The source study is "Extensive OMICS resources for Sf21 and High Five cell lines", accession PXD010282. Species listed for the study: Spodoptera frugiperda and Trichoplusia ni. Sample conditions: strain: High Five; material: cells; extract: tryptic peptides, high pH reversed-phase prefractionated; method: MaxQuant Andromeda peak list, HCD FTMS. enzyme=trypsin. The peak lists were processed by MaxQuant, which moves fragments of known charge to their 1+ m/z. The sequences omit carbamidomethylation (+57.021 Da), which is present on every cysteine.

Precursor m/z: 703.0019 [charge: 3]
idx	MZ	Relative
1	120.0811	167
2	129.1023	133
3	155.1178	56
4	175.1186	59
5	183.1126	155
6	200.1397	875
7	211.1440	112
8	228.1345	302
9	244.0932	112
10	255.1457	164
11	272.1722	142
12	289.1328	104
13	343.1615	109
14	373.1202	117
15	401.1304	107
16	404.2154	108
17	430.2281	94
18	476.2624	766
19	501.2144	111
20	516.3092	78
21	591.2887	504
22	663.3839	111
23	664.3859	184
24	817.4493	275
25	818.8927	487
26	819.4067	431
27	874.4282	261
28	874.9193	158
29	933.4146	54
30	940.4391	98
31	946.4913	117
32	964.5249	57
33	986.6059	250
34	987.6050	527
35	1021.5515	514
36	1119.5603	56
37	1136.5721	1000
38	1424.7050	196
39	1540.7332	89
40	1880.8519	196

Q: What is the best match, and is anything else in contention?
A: NLDQPDCKN[+0.9840]GFLLDGFPR (99%)

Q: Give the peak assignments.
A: 175.1186 [y1 +R], 272.1722 [y2 +P], 476.2624 [y4 +GF], 591.2887 [y5 +D], 817.4493 [y7 +LL], 964.5249 [y8 +F], 1021.5515 [y9 +G], 1136.5721 [y10 +N[+0.9840]], 1424.7050 [y12 +CK], 818.8927 [y14(2+) +PD], 940.4391 [y16(2+) +DQ], 228.1345 [b2 +NL], 343.1615 [b3 +D], 255.1457 [y2-NH3], 200.1397 [a2], 244.0932 [int(DQ)], 289.1328 [int(CK)], 373.1202 [int(PDC)], 501.2144 [int(PDCK)], 120.0811 [Imm-F]

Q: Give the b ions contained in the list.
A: b2 and b3.

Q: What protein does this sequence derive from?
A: Adenylate kinase (LOC113496813, A0A7E5VUG2, Trichoplusia ni), residues 89 to 106.

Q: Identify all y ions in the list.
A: y1, y2, y4, y5, y7, y8, y9, y10, y12, y14 and y16.